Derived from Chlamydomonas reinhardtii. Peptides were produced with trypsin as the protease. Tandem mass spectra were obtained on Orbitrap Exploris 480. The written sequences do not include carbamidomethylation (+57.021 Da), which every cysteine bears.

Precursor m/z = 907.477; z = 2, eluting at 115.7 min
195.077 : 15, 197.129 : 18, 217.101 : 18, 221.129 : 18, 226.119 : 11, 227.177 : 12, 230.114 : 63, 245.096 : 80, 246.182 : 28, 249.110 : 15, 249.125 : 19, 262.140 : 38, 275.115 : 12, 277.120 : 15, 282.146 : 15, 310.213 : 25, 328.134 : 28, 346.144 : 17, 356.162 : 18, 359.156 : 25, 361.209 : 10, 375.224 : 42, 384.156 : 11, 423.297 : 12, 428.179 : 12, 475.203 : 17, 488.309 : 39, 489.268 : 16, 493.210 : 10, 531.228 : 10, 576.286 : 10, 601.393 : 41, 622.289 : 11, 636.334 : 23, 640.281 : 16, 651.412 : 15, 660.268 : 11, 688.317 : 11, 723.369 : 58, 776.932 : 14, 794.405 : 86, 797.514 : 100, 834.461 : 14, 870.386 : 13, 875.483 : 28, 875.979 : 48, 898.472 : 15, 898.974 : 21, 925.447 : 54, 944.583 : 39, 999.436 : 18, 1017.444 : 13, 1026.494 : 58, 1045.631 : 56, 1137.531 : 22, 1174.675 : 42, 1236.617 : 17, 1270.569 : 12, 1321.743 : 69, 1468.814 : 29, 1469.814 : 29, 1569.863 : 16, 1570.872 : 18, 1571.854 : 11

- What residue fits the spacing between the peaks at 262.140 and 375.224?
  With a residue mass of 113.084, leucine or isoleucine (L/I) matches the gap of 113.084.

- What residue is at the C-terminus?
  K = lysine.

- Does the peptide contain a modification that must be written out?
  Yes, modified as follows: oxidation on M1.

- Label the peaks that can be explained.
  y2 262.140; y3 375.224; y4 488.309; y5 601.393; y7 797.514; y8 944.583; y9 1045.631; y10 1174.675; y11 1321.743; y12 1468.814; y13 1569.863; b2 245.096; b3 346.144; b4 493.210; b5 640.281; b8 1017.444; b3-CH4SO 282.146; b3-H2O 328.134; b4-H2O 475.203; b5-CH4SO 576.286; b8-H2O 999.436; a2 217.101; precursor-CH4SO++ 875.483; precursor-H2O++ 898.472; PV internal 197.129; TF-CO internal 221.129; LL internal 227.177; TF internal 249.125; FE internal 277.120; PVL internal 310.213; PVLL internal 423.297; PTFFE internal 622.289; PVLLLD internal 651.412; precursor-CH4SO++ isotope 875.979; precursor-H2O++ isotope 898.974; y12 isotope 1469.814; y13 isotope 1570.872

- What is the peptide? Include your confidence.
  - M[+15.9949]PTFFETFPVLLLDK	very high

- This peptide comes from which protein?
  Photosystem II CP47 reaction center protein (psbB, P37255), residues 359 to 373.